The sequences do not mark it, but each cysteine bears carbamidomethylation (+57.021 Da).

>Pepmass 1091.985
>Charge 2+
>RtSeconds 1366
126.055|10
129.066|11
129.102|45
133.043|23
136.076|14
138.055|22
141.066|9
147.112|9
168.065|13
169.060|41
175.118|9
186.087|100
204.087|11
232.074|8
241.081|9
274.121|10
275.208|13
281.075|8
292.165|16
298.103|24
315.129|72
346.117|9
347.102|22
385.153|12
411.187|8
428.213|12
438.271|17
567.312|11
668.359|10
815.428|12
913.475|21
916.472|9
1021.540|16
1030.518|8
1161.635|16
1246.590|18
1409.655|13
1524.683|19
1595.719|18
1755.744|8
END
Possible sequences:
1. GQELCADYSENTFTEYKK: near certain, 99%
Elemental formula: C94H139N23O35S; Explained intensity: 76%
Interpreted peaks: y1-H2O = 129.10; imm C(cam) = 133.04; imm Y = 136.08; y1 = 147.11; b2-NH3 = 169.06; b2 = 186.09; internal CA = 232.07; internal LC = 274.12; y2 = 275.21; internal YK = 292.17; b3-NH3 = 298.10; b3 = 315.13; internal CAD = 347.10; b4-NH3 = 411.19; b4 = 428.21; y3 = 438.27; y4 = 567.31; y5 = 668.36; y6 = 815.43; y7 = 916.47; y8 = 1030.52; y10 = 1246.59; y11 = 1409.66; y12 = 1524.68; y13 = 1595.72; y14 = 1755.74

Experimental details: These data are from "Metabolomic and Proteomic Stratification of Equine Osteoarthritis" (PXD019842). The material is from Equus caballus. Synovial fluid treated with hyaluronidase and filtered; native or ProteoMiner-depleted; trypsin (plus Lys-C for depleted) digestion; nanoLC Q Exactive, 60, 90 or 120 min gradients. Sample conditions: material: synovial fluid; extract: ProteoMiner depleted. Digestion was done with trypsin. Acquisition was done on Q Exactive.